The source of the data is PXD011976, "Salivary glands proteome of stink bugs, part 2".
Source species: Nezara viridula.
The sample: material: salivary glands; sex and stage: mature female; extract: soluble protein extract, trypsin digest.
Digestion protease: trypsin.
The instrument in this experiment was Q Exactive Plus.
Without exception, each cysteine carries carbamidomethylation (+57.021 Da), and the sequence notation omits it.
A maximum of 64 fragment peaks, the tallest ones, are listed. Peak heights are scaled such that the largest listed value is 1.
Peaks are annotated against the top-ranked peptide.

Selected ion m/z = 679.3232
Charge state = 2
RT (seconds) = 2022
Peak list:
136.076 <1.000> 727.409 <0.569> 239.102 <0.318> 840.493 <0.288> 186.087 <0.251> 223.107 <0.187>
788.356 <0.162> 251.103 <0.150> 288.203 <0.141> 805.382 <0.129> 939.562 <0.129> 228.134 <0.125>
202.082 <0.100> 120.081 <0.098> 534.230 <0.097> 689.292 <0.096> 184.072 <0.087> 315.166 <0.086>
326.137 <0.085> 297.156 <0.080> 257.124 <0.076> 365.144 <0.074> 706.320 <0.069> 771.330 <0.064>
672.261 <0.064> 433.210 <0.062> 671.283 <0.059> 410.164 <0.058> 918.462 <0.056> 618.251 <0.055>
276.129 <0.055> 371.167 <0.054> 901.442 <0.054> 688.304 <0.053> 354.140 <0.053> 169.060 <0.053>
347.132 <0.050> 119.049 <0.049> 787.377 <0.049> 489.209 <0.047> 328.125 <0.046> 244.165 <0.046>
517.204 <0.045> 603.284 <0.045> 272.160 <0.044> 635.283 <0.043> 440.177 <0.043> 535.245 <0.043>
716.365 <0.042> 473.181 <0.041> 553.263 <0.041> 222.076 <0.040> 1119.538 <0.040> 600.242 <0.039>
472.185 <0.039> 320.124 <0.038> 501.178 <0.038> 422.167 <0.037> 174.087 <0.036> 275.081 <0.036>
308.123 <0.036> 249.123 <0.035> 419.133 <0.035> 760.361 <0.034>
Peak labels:
239.102  y2
326.137  y3
440.177  y4
553.263  y5
186.087  b2
257.124  b3
371.167  b4
534.230  b5
635.283  b6
706.320  b7
805.382  b8
918.462  b9
1119.538  b11
308.123  y3-H2O
422.167  y4-H2O
535.245  y5-H2O
169.060  b2-NH3
354.140  b4-NH3
517.204  b5-NH3
618.251  b6-NH3
688.304  b7-H2O
689.292  b7-NH3
787.377  b8-H2O
788.356  b8-NH3
901.442  b9-NH3
174.087  int NS-CO
184.072  int NS-H2O
202.082  int NS
223.107  int SY-CO
228.134  int IN
251.103  int SY
272.160  int TAV
297.156  int INS-H2O
315.166  int INS
347.132  int NSY-H2O
365.144  int NSY
136.076  imm. Y
Interpretation: ANANYTAVINSYG
Est. probability: 0.99
Calculated monoisotopic mass: 1356.6310 Da; Mass error: +0.6 ppm; Share of listed intensity explained: 64%; Source protein: Large ribosomal subunit protein uL13 (NEZAVI_LOCUS10920, A0A9P0MSU1); Protein positions: 190-202; Specificity: one end was not made by the enzyme; Residues whose order the peaks leave open: A1-N2, Y12-G13